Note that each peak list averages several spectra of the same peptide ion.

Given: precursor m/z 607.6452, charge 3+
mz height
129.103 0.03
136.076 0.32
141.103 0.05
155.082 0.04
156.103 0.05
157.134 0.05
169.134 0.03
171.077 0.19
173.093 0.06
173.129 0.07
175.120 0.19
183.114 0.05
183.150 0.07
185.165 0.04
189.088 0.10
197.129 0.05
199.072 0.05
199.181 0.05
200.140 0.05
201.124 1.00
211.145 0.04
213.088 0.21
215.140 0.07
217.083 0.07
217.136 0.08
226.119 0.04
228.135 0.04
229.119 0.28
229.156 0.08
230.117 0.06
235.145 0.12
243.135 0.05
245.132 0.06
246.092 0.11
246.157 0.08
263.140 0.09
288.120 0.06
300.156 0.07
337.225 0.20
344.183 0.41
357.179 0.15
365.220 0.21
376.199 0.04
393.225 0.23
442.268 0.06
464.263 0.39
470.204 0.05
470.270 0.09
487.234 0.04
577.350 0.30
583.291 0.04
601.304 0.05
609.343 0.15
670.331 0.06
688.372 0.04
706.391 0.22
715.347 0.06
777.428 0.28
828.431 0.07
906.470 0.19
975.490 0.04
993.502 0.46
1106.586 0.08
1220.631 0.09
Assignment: DIAGLMNISEAELAFAR (confidence 99%)
Theoretical neutral mass: 1819.9138 Da
Explained intensity: 62%
Bonds covered: 14 of 16
Fragment matches: y1 at 175.120; y2 at 246.157; y3 at 393.225; y4 at 464.263; y5 at 577.350; y6 at 706.391; y7 at 777.428; y8 at 906.470; y9 at 993.502; y10 at 1106.586; y11 at 1220.631; b2 at 229.119; b3 at 300.156; b4 at 357.179; b6 at 601.304; b7 at 715.347; b8 at 828.431; y3-NH3 at 376.199; y9-H2O at 975.490; b6-H2O at 583.291; a2 at 201.124; internal-SE-CO at 189.088; internal-SE-H2O at 199.072; internal-NI-CO at 200.140; internal-EL-CO at 215.140; internal-SE at 217.083; internal-LM-CO at 217.136; internal-NI at 228.135; internal-EL at 243.135; internal-LM at 245.132; internal-MN at 246.092; internal-SEA at 288.120

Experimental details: The origin of the sample is Escherichia coli. Fragmentation = HCD.